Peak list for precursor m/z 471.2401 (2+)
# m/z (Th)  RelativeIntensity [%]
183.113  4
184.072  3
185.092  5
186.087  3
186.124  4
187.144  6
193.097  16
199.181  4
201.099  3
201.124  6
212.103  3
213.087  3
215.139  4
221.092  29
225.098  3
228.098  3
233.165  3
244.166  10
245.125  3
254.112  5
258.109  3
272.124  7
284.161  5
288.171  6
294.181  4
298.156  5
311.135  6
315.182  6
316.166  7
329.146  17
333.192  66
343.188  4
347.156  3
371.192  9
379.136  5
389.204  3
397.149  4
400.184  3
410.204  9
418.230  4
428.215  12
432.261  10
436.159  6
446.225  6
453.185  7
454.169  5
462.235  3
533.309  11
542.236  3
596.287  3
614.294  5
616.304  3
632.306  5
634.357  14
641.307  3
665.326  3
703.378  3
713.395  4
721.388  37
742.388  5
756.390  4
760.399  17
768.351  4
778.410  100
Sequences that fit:
1. YGSTTVWK, probability 0.99
PTMs: none; Elemental formula: C44H64N10O13; Monoisotopic mass: 940.4654 Da; Precursor error: +0.2 ppm; Share of listed intensity explained: 60%; Backbone bonds with an ion: 6 of 7; Source protein: Serine/threonine-protein phosphatase PP1-1 (SIT4, P20604); Location: 134-141; Protein's organism: Saccharomyces cerevisiae; Observed mass: 940.466 Da; Order not fixed by the main ion series: W7-K8
Peak identities:
m/z 183.113: int TV-H2O
m/z 193.097: a2
m/z 201.124: int TV
m/z 221.092: b2
m/z 315.182: y2-H2O
m/z 316.166: y2-NH3
m/z 333.192: y2
m/z 347.156: int GSTT
m/z 389.204: int STTV
m/z 432.261: y3
m/z 462.235: parent-H2O 2+
m/z 533.309: y4
m/z 634.357: y5
m/z 703.378: y6-H2O
m/z 721.388: y6
m/z 760.399: y7-H2O
m/z 778.410: y7

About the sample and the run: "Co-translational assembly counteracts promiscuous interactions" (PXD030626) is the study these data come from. organism=Saccharomyces cerevisiae. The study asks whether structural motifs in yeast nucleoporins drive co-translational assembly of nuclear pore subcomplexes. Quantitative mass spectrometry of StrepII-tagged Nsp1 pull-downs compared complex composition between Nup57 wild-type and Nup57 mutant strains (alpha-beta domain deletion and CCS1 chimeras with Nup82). Experimental condition: material: affinity pull-down eluate. Digestion: trypsin. Note that the instrument was Orbitrap Fusion Lumos. Note that fragments of known charge are reported as if singly charged.